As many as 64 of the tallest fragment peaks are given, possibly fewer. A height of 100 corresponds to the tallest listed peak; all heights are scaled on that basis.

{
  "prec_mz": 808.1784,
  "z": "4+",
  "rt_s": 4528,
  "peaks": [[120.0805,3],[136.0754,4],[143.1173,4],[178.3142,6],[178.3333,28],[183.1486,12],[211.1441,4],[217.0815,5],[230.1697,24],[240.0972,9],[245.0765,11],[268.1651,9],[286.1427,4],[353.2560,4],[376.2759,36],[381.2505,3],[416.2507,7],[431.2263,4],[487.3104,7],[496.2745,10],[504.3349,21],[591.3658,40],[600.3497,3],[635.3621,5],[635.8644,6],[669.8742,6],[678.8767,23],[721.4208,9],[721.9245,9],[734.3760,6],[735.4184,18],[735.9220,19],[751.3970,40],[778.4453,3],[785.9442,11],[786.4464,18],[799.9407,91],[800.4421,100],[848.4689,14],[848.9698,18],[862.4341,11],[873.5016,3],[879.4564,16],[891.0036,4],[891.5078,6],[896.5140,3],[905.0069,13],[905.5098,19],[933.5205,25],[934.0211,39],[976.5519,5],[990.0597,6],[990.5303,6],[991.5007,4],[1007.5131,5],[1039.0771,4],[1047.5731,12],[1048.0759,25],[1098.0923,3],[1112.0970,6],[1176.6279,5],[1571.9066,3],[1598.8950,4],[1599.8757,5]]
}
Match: (+229.16)-WLSTRPEVASIEPLGLDEQQC(+57.02)SQK(+229.16), probability 99%
Chemical formula: C135[13C]8H231N35[15N]2O45S; Calculated mass: 3228.6855 Da; Source protein: Nuclear pore membrane glycoprotein 210 (NUP210, Q8TEM1); Observed mass: 3228.684 Da
Explained peaks: 376.28 y1 | 504.33 y2 | 591.37 y3 | 751.40 y4 | 879.46 y5 | 1007.51 y6 | 416.25 b1 | 635.36 b9(2+) | 678.88 b10(2+) | 735.42 b11(2+) | 799.94 b12(2+) | 848.47 b13(2+) | 905.01 b14(2+) | 933.52 b15(2+) | 990.06 b16(2+) | 1047.57 b17(2+) | 1112.10 b18(2+) | 487.31 y2-NH3 | 734.38 y4-NH3 | 862.43 y5-NH3 | 431.23 y5-H2O(2+) | 669.87 b10-H2O(2+) | 183.15 PL-CO internal | 211.14 PL internal | 217.08 DE-CO internal | 245.08 DE internal | 268.17 PLG internal | 381.25 PLGL internal | 496.27 PLGLD internal | 230.17 intact tag | 635.86 b9(2+) iso1 | 735.92 b11(2+) iso1 | 800.44 b12(2+) iso1 | 848.97 b13(2+) iso1 | 905.51 b14(2+) iso1 | 934.02 b15(2+) iso1 | 1048.08 b17(2+) iso1

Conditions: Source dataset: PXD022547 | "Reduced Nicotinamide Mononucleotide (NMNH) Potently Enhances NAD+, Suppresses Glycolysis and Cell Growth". Sample from Homo sapiens. Experimental condition: material: cultured cells. Digestion of the proteins employed trypsin. Instrument: Orbitrap Fusion Lumos, HCD.